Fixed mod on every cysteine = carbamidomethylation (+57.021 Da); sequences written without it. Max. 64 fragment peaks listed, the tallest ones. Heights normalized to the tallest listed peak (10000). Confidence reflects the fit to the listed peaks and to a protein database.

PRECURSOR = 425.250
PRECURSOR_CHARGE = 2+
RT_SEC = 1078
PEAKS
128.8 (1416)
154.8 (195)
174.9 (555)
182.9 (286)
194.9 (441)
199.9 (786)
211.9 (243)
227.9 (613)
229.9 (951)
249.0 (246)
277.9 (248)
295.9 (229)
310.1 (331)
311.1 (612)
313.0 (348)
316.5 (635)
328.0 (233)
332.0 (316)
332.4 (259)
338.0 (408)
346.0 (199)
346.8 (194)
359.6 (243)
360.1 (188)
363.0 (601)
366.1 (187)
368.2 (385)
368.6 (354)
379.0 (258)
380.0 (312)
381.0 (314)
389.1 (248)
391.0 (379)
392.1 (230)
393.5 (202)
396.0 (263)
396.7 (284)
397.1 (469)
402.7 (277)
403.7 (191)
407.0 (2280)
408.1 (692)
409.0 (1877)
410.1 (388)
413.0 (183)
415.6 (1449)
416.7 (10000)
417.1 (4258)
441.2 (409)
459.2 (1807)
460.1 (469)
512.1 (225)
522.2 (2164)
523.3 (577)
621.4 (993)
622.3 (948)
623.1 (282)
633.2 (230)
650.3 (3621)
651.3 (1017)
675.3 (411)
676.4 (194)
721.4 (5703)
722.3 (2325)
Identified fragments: y6 721.4; precursor-NH3^2+ 417.1; y5 650.3; y6 iso1 722.3; y4 522.2; y3 409.0; y5 iso1 651.3; b3-NH3 311.1; y4 iso1 523.3; y1 174.9; b6 675.3; b4 441.2; y2 338.0; y3 iso1 410.1; b3-H2O 310.1; b2-NH3 182.9; b3 328.0; y5-NH3 633.2; b5 512.1; b6 iso1 676.4
Matches: {"KAQIAYR": 0.99}
Modified residues: none | Molecular formula: C38H64N12O10 | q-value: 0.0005 | Observed mass: 848.485 Da

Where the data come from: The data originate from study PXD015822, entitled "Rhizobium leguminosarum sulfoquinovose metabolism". The sample material stems from Rhizobium cf. leguminosarum. Sample details: material: whole cell lysate; treatment: sulfoquinovose. Cleaved with trypsin. Note that the data were acquired on LTQ Orbitrap Elite with CID fragmentation. Low-resolution MS/MS; allow 0.5 m/z on fragment masses.